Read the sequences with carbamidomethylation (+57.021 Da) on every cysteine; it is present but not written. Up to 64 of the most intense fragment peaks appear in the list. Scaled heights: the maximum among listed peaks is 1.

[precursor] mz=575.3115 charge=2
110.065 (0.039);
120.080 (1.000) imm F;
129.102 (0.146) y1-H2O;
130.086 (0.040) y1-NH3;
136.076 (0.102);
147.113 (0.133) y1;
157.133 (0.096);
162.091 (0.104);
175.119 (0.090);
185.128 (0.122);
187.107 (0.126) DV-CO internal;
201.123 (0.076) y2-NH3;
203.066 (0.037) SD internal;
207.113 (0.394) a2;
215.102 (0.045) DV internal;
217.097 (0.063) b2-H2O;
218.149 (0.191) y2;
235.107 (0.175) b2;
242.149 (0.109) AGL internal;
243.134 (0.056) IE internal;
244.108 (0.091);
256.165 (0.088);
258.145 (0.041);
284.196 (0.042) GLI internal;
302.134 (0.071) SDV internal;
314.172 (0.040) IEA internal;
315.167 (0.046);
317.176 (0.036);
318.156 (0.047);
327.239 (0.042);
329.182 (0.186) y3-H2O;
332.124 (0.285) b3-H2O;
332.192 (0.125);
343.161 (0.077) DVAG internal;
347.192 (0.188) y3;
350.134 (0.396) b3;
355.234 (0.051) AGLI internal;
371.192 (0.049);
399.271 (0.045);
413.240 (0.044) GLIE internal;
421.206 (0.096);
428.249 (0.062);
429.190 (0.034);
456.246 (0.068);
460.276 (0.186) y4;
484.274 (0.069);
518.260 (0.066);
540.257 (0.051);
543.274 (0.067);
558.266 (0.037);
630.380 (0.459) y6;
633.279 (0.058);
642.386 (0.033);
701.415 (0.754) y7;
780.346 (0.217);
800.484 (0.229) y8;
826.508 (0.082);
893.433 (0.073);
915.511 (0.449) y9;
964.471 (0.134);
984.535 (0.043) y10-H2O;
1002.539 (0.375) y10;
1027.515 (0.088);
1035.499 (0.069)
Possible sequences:
  FSDVAGLIEAK [99%]
PTMs: none
Formula: C52H84N12O17
Monoisotopic mass: 1148.6077 Da
Precursor error: +0.6 ppm
Share of listed intensity explained: 72%
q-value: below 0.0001
Source protein: AAA+ ATPase domain-containing protein (g.17289, A0A1B6F8D8)
Location: 330-340
Observed mass: 1148.608 Da
Residues whose order the peaks leave open: G6-L7
Another precursor seems to contribute: LAALFDDEVR/2 at m/z 574.80, with 175.119: y1, 185.128: b2, 256.165: b3, 518.260: y4, 633.279: y5, 780.346: y6, 893.433: y7, 964.471: y8

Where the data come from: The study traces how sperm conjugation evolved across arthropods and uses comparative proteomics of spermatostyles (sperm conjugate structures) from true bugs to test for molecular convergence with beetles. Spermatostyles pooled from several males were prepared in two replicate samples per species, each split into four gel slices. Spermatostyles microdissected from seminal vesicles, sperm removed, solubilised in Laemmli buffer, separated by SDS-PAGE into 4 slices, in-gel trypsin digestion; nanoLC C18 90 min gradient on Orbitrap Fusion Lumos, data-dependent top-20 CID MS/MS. Conditions of this sample: organism: Cuerna striata; material: spermatostyles (pooled from several males); extract: SDS-PAGE gel slice, in-gel tryptic digest; fraction: gel slice 2. Protease: trypsin. MS used: Orbitrap Fusion Lumos.